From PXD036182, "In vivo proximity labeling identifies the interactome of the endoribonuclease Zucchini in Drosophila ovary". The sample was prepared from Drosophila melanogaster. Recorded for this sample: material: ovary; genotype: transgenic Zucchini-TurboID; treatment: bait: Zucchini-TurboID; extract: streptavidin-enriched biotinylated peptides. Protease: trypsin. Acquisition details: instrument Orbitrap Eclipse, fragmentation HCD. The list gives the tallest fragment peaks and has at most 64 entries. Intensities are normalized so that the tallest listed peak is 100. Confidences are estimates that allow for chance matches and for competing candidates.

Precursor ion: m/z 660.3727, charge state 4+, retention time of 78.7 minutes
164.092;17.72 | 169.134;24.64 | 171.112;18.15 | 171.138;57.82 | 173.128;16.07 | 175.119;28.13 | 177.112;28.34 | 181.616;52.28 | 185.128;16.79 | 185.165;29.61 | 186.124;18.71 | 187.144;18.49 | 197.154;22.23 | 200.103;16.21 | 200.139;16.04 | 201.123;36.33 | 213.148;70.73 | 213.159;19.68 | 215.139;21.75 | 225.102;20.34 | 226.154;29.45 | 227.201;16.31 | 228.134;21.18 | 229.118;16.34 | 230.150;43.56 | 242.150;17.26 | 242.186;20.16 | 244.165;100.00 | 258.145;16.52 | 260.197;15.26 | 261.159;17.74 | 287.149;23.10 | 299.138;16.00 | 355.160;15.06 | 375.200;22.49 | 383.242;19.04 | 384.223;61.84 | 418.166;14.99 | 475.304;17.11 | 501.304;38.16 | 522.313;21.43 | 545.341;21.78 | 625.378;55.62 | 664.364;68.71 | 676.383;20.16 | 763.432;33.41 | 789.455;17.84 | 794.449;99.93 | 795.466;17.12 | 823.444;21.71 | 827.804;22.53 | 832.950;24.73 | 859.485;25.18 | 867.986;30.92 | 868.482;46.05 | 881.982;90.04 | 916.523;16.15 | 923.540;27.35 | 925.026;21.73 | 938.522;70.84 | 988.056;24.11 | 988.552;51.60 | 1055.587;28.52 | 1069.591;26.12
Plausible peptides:
1. [Carbamidomethyl]-TVGERGFLGLYRGLSVLVYGSIPK [0.30]
2. TVGE[Carbamidomethyl]RGFLGLYRGLSVLVYGSIPK [0.05]
The fragments leave the site open.
Neutral mass: 2637.462 Da
Explained peaks, taking the likeliest candidate:
| m/z | ion |
|---|---|
| 244.165 | y2 |
| 794.449 | y22 3+ |
| 881.982 | b16 2+ |
| 938.522 | b17 2+ |
| 664.364 | y6 |
| 988.552 | b18 2+ 13C |
| 230.150 | a2 |
| 501.304 | y5 |
| 763.432 | y7 |
| 226.154 | y2-H2O |
| 1069.591 | b19 2+ |
| 859.485 | y8-NH3 |
| 988.056 | b18 2+ |
| 375.200 | GFLG internal |
| 823.444 | b15-H2O 2+ |
| 242.150 | y5-H2O 2+ |
| 258.145 | b2 |